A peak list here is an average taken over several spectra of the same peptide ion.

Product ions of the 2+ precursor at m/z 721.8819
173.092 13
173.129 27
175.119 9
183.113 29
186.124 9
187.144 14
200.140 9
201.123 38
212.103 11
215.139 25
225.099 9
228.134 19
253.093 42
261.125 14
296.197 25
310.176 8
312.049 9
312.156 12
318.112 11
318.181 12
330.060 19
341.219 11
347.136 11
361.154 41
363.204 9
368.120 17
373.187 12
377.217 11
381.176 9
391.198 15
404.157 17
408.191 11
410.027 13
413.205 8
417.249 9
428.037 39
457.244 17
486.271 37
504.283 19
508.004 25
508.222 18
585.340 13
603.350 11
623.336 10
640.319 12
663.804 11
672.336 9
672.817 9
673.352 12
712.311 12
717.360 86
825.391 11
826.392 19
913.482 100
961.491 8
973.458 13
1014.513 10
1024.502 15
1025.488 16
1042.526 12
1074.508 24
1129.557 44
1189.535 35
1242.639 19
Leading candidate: VTLSEPVPYFYK
Match confidence: firm, 99%
Elemental formula: C71H103N13O19
Theoretical neutral mass: 1441.7493 Da
Explained intensity: 35%
Cleavages seen: 7 of 11
Protein's organism: Escherichia coli
Residues the ladder does not order: V1-T2, P6-V7, P8-Y9, Y11-K12
Fragment ions:
173.092 13 ?
173.129 27 a2+
175.119 9 ?
183.113 29 b2-H2O+
186.124 9 ?
187.144 14 ?
200.140 9 ?
201.123 38 b2+
212.103 11 ?
215.139 25 ?
225.099 9 ?
228.134 19 ?
253.093 42 ?
261.125 14 ?
296.197 25 b3-H2O+
310.176 8 y2+
312.049 9 ?
312.156 12 ?
318.112 11 ?
318.181 12 ?
330.060 19 ?
341.219 11 ?
347.136 11 ?
361.154 41 ?
363.204 9 ?
368.120 17 ?
373.187 12 ?
377.217 11 ?
381.176 9 ?
391.198 15 ?
404.157 17 ?
408.191 11 int(PYF)
410.027 13 ?
413.205 8 int(SEPV)
417.249 9 ?
428.037 39 ?
457.244 17 y3+
486.271 37 ?
504.283 19 ?
508.004 25 ?
508.222 18 ?
585.340 13 ?
603.350 11 ?
623.336 10 ?
640.319 12 ?
663.804 11 ?
672.336 9 ?
672.817 9 ?
673.352 12 ?
712.311 12 ?
717.360 86 y5+
825.391 11 ?
826.392 19 ?
913.482 100 y7+
961.491 8 ?
973.458 13 ?
1014.513 10 ?
1024.502 15 ?
1025.488 16 ?
1042.526 12 y8+
1074.508 24 ?
1129.557 44 y9+
1189.535 35 ?
1242.639 19 y10+

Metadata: Sample organism: Escherichia coli. The fragments were produced by HCD.